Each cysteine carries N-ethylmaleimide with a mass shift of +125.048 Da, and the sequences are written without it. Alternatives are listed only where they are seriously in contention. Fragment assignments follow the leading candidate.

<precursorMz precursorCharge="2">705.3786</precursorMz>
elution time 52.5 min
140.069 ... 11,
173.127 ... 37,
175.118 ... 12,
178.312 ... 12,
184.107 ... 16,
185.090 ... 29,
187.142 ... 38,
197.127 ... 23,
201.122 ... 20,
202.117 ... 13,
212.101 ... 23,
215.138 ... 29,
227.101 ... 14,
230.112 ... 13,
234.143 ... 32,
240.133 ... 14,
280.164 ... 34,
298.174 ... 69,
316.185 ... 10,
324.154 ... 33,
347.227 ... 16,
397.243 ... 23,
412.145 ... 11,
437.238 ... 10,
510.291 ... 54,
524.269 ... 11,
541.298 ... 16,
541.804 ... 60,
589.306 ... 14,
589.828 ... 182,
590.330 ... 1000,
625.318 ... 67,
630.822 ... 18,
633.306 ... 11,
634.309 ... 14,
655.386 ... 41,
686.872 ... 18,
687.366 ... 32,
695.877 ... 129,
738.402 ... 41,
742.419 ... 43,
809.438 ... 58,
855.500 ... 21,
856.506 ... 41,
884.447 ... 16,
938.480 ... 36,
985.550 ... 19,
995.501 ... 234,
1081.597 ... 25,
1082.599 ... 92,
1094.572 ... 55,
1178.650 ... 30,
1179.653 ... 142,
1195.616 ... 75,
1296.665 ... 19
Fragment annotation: 187.142 -> a2; 197.127 -> b2-H2O; 215.138 -> b2; 234.143 -> y2; 298.174 -> b3-H2O; 316.185 -> b3; 347.227 -> y3; 397.243 -> b4-H2O; 510.291 -> y4; 589.306 -> y11-H2O²⁺; 625.318 -> y5; 738.402 -> y6; 809.438 -> y7; 938.480 -> y8; 995.501 -> y9; 1094.572 -> y10; 1195.616 -> y11; 1296.665 -> y12
Ranked matches:
  ITTVGEAIDYISK (near certain)
Formula: C63H104N14O22; Calculated mass: 1408.7450 Da; Mass error: -1.6 ppm; Residues whose order the peaks leave open: S12-K13
Further peaks fit a co-eluting peptide: QTPPELSPQALAR/2 at m/z 704.38, with 175.118 -> y1; 230.112 -> b2; 655.386 -> y6; 742.419 -> y7; 855.500 -> y8; 1081.597 -> y10; 1178.650 -> y11

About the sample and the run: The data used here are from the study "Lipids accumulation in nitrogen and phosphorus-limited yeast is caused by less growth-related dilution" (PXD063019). Organisms in this study: Yarrowia lipolytica and Rhodotorula toruloides. The protease here was trypsin. The technique used to fragment the peptides was HCD.